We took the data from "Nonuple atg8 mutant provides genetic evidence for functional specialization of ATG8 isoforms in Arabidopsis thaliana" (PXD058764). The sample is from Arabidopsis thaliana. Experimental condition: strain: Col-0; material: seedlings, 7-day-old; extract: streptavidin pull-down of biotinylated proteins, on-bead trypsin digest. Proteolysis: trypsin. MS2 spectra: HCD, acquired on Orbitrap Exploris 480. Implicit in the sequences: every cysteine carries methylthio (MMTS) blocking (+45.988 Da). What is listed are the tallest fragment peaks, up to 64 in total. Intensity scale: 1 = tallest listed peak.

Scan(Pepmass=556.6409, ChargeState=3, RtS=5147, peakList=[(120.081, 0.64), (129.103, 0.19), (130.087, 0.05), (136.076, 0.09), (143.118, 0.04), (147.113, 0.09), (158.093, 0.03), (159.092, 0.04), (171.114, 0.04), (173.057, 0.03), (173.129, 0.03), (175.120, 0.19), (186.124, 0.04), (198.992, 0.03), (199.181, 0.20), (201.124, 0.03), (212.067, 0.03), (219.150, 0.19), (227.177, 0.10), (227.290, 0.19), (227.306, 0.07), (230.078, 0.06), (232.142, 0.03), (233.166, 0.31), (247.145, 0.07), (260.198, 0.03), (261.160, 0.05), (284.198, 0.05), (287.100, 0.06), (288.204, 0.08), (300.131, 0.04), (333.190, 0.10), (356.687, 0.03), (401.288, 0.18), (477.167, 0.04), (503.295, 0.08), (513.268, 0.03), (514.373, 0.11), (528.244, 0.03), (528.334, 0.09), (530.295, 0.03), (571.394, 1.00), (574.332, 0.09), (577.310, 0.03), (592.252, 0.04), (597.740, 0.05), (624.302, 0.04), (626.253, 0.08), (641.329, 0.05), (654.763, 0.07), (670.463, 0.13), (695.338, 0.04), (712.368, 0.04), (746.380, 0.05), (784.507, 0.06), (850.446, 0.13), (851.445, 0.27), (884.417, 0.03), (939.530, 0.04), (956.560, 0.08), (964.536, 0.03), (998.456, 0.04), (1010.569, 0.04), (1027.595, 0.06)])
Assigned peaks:
m/z 175.120: y1 +R
m/z 288.204: y2 +L
m/z 401.288: y3 +L
m/z 514.373: y4 +L
m/z 571.394: y5 +G
m/z 670.463: y6 +V
m/z 784.507: y7 +N
m/z 956.560: y9 +GD
m/z 1027.595: y10 +A
m/z 227.177: b2 +IL
m/z 513.268: b5 +DNG
m/z 641.329: b6 +Q
m/z 712.368: b7 +A
m/z 884.417: b9 +GD
m/z 998.456: b10 +N
m/z 158.093: y1-NH3
m/z 939.530: y9-NH3
m/z 1010.569: y10-NH3
m/z 624.302: b6-NH3
m/z 695.338: b7-NH3
m/z 199.181: a2
m/z 143.118: internal-GL-CO
m/z 171.114: internal-GL
m/z 173.057: internal-GD
m/z 230.078: internal-DN
m/z 284.198: internal-GLL
m/z 287.100: internal-DNG
m/z 300.131: internal-NGQ
Candidate peptides: {"ILDNGQAGDNVGLLLR": "99%"}
Mods: none | Chemical formula: C71H122N22O24 | Monoisotopic mass: 1666.9002 Da | Precursor error: +0.4 ppm | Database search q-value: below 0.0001 | Neutral mass: 1666.901 Da | Residues the ladder does not order: D3-G5, G8-D9